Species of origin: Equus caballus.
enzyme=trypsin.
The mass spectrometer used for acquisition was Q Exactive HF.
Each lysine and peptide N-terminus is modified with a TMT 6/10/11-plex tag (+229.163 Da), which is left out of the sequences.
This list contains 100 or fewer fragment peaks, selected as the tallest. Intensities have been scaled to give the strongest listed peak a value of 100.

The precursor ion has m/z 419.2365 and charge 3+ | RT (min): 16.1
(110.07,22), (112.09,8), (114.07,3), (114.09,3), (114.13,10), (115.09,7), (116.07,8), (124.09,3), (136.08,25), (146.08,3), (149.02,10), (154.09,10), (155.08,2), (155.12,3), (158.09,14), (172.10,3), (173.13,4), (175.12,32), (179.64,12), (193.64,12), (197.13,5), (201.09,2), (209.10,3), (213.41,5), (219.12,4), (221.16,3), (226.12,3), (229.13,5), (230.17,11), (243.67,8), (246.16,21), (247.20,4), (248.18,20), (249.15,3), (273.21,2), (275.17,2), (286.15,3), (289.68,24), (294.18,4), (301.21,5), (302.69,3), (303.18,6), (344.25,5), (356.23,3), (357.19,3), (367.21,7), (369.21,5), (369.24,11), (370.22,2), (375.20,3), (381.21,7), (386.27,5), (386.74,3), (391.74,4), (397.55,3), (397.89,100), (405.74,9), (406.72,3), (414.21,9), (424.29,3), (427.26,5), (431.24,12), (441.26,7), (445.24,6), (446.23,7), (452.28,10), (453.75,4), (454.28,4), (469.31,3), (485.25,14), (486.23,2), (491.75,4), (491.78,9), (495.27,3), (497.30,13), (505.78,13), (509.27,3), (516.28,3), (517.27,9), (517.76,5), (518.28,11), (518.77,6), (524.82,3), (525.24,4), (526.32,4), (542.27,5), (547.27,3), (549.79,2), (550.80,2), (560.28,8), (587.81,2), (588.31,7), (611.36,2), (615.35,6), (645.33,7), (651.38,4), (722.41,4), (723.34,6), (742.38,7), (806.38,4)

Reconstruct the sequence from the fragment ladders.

The neutral mass of the precursor (m/z 419.2365, 3+) is 1254.688 Da.

From a start of water plus a proton (19.018), the y ions read from the C-terminal end:
y1 175.12: +156.10 = R
y2 246.16: +71.04 = A
y3 375.20: +129.04 = E
y4 446.23: +71.03 = A
y5 517.27: +71.04 = A
y6 588.31: +71.04 = A
y7 645.33: +57.02 = G
y8 742.38: +97.05 = P
Remaining mass between the last y ion and MH+: 513.31 = a gap (could be Q + R, after taking off the terminal +229.16, in either order)

Combined: <513.31>PGAAAEAR. These steps give only the mass of each gap.

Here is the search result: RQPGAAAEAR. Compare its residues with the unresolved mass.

513.31 Da is (+229.16)-RQ, whose residues add up to 513.323.
Calculated mass 1254.700 Da; observed 1254.688 Da.

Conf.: 0.99
Annotation: immonium R-NH3 at 112.09 | y(1)-NH3 at 158.09 | y(1) at 175.12 | b(1) 2+ at 193.64 | int PGA at 226.12 | y(2)-NH3 at 229.13 | tag ion at 230.17 | y(2) at 246.16 | b(2)-NH3 2+ at 249.15 | y(3)-H2O at 357.19 | b(5) 2+ at 370.22 | y(3) at 375.20 | b(1) at 386.27 | b(6) 2+ at 405.74 | b(7) 2+ at 441.26 | y(4) at 446.23 | b(2)-NH3 at 497.30 | b(8) 2+ at 505.78 | y(5) at 517.27 | y(6) at 588.31 | y(7) at 645.33 | b(4)-NH3 at 651.38 | b(5)-NH3 at 722.41 | y(8) at 742.38